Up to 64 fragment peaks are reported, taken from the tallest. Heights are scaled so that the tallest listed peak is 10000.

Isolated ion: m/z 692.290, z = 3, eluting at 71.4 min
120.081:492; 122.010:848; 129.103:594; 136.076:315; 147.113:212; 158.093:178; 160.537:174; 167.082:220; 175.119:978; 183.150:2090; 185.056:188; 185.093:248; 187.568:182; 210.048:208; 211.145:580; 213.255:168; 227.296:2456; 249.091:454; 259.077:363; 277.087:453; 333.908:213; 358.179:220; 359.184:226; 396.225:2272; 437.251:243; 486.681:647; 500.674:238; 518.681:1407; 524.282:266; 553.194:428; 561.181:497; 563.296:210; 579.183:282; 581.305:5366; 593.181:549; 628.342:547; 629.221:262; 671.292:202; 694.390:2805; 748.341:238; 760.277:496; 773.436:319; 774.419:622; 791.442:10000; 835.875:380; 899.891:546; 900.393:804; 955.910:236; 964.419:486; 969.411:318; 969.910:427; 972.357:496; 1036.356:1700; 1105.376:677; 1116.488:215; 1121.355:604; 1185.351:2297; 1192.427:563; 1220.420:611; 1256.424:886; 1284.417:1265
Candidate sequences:
- M[+15.9949]EEEDRDDC[+45.9877]VPIGSYVR: 99%
Formula: C83H131N23O33S3
Backbone bonds with an ion: 10 of 16
Neutral mass: 2073.848 Da
Ions assigned:
| m/z | ion |
|---|---|
| 136.08 | imm(Y) |
| 158.09 | y1-NH3+ |
| 175.12 | y1+ |
| 183.15 | int. PI-CO |
| 211.15 | int. PI |
| 249.09 | a2+ |
| 259.08 | b2-H2O+ |
| 277.09 | b2+ |
| 396.23 | y7++ |
| 437.25 | y3+ |
| 518.68 | b8++ |
| 524.28 | y4+ |
| 563.30 | y5-H2O+ |
| 581.31 | y5+ |
| 593.18 | b9++ |
| 694.39 | y6+ |
| 773.44 | y7-H2O+ |
| 774.42 | y7-NH3+ |
| 791.44 | y7+ |
| 899.89 | y15++ |
| 900.39 | y15++ M+1 |
| 964.42 | y16++ |
| 972.36 | b8-CH4SO+ |
| 1036.36 | b8+ |
| 1121.36 | b9-CH4SO+ |
| 1185.35 | b9+ |
| 1220.42 | b10-CH4SO+ |
| 1256.42 | a10+ |
| 1284.42 | b10+ |

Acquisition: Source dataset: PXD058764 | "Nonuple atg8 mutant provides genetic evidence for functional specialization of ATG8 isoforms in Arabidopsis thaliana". Material from Arabidopsis thaliana was analysed. Conditions of this sample: strain: Col-0; material: seedlings, 7-day-old; extract: streptavidin pull-down of biotinylated proteins, on-bead trypsin digest. Enzyme used for proteolysis: trypsin. Acquired on Orbitrap Exploris 480 with HCD.